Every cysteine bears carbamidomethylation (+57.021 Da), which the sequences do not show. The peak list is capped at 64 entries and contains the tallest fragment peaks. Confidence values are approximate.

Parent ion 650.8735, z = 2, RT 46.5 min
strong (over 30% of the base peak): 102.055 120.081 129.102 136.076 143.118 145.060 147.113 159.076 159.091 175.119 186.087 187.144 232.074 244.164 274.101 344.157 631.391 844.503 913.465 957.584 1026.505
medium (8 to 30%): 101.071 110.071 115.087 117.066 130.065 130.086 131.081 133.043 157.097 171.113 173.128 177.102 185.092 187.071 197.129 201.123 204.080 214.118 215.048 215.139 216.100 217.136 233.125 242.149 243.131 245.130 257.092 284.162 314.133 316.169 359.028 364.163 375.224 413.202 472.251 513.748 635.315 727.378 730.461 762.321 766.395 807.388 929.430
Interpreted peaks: 175.119 is y1 +R, 631.391 is y5, 730.461 is y6 +V, 844.503 is y7 +N, 957.584 is y8 +I, 159.076 is b2 +SA, 216.100 is b3 +G, 344.157 is b4 +Q, 131.081 is a2, 101.071 is imm Q, 120.081 is imm F
Proposed peptide: SAGQINVPIVFR
Confidence in the match: very high
Other contenders: none close
Calculated monoisotopic mass: 1299.7299 Da; Backbone bonds with an ion: 7 of 11; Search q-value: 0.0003

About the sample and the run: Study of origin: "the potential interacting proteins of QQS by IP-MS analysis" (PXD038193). Material from Arabidopsis thaliana was analysed. The protein sample was treated with trypsin for digestion. The peptide ions were fragmented by HCD; the mass spectrometer was LTQ.